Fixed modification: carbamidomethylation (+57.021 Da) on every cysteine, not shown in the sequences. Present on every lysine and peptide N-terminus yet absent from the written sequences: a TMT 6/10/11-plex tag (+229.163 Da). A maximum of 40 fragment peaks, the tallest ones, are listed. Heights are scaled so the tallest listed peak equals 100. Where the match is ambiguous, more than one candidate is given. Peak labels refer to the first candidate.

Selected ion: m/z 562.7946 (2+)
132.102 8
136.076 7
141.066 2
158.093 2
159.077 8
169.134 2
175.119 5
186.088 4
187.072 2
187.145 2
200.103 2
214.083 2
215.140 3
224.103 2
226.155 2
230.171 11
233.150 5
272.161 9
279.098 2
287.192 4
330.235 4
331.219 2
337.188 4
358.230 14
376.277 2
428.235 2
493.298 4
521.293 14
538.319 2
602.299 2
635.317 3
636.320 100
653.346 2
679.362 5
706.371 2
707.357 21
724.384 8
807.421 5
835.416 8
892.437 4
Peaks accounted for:
132.102	y1
233.150	y2
287.192	b1
358.230	b2
521.293	b3
636.320	b4
707.357	b5
835.416	b6
892.437	b7
215.140	y2-H2O
272.161	y3-H2O
330.235	a2
493.298	a3
679.362	a5
807.421	a6
141.066	int. GT-H2O
158.093	int. QG-CO
159.077	int. GT
186.088	int. QG
187.072	int. DA
200.103	int. AQ
279.098	int. YD
136.076	Y immonium
230.171	whole tag
Call: GAYDAQGTL (99%)
Theoretical neutral mass: 1123.5712 Da
Backbone bonds with an ion: 8 of 8
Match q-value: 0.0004
Precursor neutral mass: 1123.575 Da
Peptide ends: one end was not made by the enzyme

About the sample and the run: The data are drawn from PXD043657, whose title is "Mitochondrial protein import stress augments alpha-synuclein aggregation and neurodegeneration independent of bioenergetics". Organism: Mus musculus. Sample conditions: material: spinal cord, Triton X-100 insoluble fraction; extract: 0.5% Triton X-100 insoluble fraction. enzyme=trypsin. Note that the instrument was Orbitrap Fusion Lumos.